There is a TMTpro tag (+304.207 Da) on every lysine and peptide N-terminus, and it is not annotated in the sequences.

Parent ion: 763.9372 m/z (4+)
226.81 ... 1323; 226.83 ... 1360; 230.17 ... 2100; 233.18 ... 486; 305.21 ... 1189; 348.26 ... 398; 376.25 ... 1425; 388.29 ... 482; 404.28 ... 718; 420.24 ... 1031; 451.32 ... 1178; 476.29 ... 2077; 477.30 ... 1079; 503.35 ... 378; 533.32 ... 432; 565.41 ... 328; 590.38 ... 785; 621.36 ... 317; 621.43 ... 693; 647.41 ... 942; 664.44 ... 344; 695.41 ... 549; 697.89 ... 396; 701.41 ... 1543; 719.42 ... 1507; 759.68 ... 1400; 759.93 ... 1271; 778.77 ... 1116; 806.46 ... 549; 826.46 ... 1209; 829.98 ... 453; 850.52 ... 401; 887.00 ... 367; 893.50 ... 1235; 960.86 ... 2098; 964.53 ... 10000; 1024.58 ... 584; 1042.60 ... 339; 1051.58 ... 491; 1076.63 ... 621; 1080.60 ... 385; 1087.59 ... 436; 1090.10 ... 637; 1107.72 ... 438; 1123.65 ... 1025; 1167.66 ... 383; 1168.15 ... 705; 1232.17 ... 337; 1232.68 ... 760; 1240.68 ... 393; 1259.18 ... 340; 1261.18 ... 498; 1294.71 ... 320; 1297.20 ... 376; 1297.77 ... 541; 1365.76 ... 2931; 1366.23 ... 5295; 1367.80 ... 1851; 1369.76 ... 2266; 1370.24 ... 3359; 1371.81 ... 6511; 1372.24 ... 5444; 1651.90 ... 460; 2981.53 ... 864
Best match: ATIESYKGSINSLETWGKR (confidence 0.99)
Elemental formula: C118[13C]21H225N29[15N]6O40
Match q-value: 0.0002
From protein: Small ribosomal subunit protein bS6 (rpsF, Q6MRP3)
Location: 34-52
Species: Bdellovibrio bacteriovorus
Stretches of unproven order: G8-I10, S12-L13, G17-R19
Marked peaks: y_5^2+ (476.29) | b_7^2+ (701.41) | b_4 (719.42) | b_1 (376.25) | prec-NH3^4+ (759.68) | prec-NH3^4+ 13C (759.93) | y_12^2+ (826.46) | whole tag (305.21) | y_15^3+ (778.77) | b_2 (477.30) | y_3-NH3 (647.41) | b_3 (590.38) | y_15^2+ 13C (1168.15) | y_13^3+ (695.41) | b_5 (806.46) | b_14^2+ (1051.58) | y_12 (1651.90) | b_10^2+ (829.98) | y_4 (850.52) | a_1 (348.26) | y_9^2+ (697.89) | y_6 (1080.60) | y_15^2+ (1167.66) | b_11^2+ (887.00) | y_3 (664.44) | y_13^2+ (1042.60) | y_16^2+ (1232.17)

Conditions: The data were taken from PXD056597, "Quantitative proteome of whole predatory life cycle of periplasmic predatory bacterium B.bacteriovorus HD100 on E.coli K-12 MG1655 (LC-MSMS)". The biological source of the sample is Bdellovibrio bacteriovorus HD100. Conditions of this sample: strain: HD100 and K-12 MG1655; material: cell pellet; genotype: wild type; medium: Ca/HEPES buffer. Proteins were proteolysed with trypsin. The mass spectrometer was Orbitrap Fusion Lumos.